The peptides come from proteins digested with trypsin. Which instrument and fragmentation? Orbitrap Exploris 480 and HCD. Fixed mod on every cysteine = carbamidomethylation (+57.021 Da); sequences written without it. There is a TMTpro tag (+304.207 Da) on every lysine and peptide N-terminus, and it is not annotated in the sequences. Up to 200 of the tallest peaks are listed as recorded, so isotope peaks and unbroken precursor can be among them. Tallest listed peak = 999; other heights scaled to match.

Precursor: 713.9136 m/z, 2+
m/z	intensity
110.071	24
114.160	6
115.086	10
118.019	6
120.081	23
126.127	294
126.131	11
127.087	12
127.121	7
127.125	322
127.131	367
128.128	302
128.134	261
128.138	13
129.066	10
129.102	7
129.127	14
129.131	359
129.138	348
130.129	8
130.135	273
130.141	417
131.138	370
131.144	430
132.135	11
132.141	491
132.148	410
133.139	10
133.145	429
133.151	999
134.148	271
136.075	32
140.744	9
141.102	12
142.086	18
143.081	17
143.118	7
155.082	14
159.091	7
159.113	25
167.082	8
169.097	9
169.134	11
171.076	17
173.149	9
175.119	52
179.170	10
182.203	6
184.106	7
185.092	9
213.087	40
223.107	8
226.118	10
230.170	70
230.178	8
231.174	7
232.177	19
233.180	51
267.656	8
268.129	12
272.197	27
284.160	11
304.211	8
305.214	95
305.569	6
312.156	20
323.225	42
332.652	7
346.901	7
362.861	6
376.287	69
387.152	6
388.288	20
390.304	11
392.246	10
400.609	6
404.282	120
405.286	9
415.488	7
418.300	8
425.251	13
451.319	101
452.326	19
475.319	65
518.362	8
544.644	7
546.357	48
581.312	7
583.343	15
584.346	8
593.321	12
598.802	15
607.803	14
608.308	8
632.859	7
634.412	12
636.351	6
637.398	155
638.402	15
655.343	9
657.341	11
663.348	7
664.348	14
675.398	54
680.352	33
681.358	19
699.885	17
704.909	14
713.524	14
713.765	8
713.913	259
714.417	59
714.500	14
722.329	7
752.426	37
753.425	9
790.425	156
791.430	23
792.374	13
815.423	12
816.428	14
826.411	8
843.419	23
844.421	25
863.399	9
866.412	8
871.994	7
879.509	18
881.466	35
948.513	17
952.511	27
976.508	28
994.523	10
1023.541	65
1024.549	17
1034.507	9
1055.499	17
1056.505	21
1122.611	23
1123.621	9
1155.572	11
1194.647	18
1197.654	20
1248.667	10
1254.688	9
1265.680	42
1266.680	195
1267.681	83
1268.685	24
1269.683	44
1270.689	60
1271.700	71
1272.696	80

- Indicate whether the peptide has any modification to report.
  No.

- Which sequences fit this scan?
  VAAEDWK
Certainty: 99%
Not ruled out: -

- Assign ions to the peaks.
  126.127 tag reporter, 126.131 tag reporter, 127.121 tag reporter, 127.125 tag reporter, 127.131 tag reporter, 128.128 tag reporter, 128.134 tag reporter, 128.138 tag reporter, 129.127 tag reporter, 129.131 tag reporter, 129.138 tag reporter, 130.129 tag reporter, 130.135 tag reporter, 130.141 tag reporter, 131.138 tag reporter, 131.144 tag reporter, 132.135 tag reporter, 132.141 tag reporter, 132.148 tag reporter, 133.139 tag reporter, 133.145 tag reporter, 133.151 tag reporter, 134.148 tag reporter, 159.091 imm. W, 305.214 whole tag, 376.287 a1, 387.152 int(AAED), 404.282 b1, 405.286 b1 13C, 451.319 y1, 452.326 y1 13C, 475.319 b2, 518.362 a3, 546.357 b3, 637.398 y2, 638.402 y2 13C, 675.398 b4, 704.909 prec-18(2+), 713.913 prec(2+), 714.417 prec(2+) 13C, 752.426 y3, 753.425 y3 13C, 790.425 b5, 791.430 b5 13C, 881.466 y4, 948.513 a6, 952.511 y5, 976.508 b6, 1023.541 y6, 1024.549 y6 13C

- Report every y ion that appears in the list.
  y1, y2, y3, y4, y5 and y6.

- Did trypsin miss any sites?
  Count: 0.

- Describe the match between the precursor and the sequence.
  m/z calculated: 713.9129. Resulting error: +0.9 ppm.

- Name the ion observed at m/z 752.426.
  At m/z 752.426: y3, corresponding to the last 3 residues (DWK), charge 1+.